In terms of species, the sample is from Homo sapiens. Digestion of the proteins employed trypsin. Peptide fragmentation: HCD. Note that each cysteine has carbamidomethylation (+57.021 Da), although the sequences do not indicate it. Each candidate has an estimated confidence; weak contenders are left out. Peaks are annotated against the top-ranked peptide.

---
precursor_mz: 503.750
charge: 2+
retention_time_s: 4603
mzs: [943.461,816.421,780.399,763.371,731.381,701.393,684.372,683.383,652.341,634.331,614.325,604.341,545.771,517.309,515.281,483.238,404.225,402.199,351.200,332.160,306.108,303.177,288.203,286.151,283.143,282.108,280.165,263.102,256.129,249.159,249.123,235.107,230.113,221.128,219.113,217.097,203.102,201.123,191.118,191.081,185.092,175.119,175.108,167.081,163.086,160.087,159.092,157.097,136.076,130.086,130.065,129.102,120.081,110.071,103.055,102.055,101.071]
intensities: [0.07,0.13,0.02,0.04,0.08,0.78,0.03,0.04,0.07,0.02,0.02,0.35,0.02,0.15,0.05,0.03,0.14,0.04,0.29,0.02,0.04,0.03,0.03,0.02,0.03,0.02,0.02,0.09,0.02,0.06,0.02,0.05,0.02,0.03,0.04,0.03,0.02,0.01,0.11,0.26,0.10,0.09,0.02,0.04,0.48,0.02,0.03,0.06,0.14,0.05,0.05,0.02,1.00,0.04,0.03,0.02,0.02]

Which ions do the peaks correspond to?
Imm-Q: 101.071
Imm-F: 120.081
internal PS-28: 157.097
a1: 163.086
internal PS-18: 167.081
y1: 175.119
internal PS: 185.092
b1: 191.081
internal SL: 201.123
internal TQ: 230.113
y2-17: 286.151
y2: 303.177
b2: 306.108
y6(2+): 351.200
y3: 404.225
y4: 517.309
y5: 604.341
y6-18: 683.383
y6-17: 684.372
y6: 701.393
y7: 816.421

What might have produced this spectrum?
(carb)-FDPSLTQR
Assignment confidence: very strong, 99%

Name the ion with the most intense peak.
m/z 120.081 is identified as Imm-F, representing the immonium ion of phenylalanine.